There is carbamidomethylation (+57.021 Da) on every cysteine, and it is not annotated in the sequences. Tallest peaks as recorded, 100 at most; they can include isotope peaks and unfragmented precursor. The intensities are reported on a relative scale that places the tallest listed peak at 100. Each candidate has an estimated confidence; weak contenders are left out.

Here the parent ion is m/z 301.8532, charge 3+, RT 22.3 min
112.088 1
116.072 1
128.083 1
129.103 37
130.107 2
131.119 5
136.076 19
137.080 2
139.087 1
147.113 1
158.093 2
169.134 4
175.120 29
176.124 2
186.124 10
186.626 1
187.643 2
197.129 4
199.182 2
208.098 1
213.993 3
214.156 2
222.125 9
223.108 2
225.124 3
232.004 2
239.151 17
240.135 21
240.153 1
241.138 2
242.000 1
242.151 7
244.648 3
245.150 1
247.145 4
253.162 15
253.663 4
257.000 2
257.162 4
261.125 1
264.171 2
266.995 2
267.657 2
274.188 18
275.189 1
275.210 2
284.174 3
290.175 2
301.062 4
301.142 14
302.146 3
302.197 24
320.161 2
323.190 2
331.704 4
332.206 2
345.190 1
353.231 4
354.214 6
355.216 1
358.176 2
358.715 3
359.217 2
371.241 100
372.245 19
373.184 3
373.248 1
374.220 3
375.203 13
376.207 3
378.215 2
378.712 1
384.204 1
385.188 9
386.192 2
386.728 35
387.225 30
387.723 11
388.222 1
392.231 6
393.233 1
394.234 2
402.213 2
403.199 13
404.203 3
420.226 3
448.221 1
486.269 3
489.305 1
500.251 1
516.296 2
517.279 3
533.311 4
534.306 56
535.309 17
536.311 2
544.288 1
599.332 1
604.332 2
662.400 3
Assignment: LQKYPVR
Reliability: confident, 99%
Next best: nothing close
PTMs: none | Chemical formula: C42H70N12O10 | Backbone bonds with an ion: 5 of 6 | From protein: GATOR1 complex protein NPRL2 (NPRL2, Q8WTW4) | Species: Homo sapiens | Measured neutral mass: 902.538 Da
Explained peaks:
| m/z | ion |
|---|---|
| 112.09 | Imm-R-NH3 |
| 136.08 | Imm-Y |
| 137.08 | Imm-Y isotope |
| 158.09 | y1-NH3 |
| 169.13 | int PV-CO |
| 175.12 | y1 |
| 176.12 | y1 isotope |
| 186.12 | y3 2+ |
| 186.63 | y3 2+ isotope |
| 197.13 | int PV |
| 214.16 | a2 |
| 225.12 | b2-NH3 |
| 242.15 | b2 |
| 257.16 | y2-NH3 |
| 261.13 | int YP |
| 267.66 | y4 2+ |
| 274.19 | y2 |
| 275.19 | y2 isotope |
| 323.19 | y5-NH3 2+ |
| 331.70 | y5 2+ |
| 332.21 | y5 2+ isotope |
| 353.23 | y3-H2O |
| 354.21 | y3-NH3 |
| 355.22 | y3-NH3 isotope |
| 371.24 | y3 |
| 372.25 | y3 isotope |
| 373.25 | y3 2nd isotope |
| 387.23 | y6-NH3 2+ |
| 387.72 | y6-NH3 2+ isotope |
| 388.22 | y6-NH3 2+ 2nd isotope |
| 420.23 | int QKY |
| 516.30 | y4-H2O |
| 517.28 | y4-NH3 |
| 533.31 | b4 |
| 534.31 | y4 |
| 535.31 | y4 isotope |
| 536.31 | y4 2nd isotope |
| 662.40 | y5 |

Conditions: Sample source (organism): Homo sapiens. The proteins underwent trypsin digestion. Fragmentation | HCD.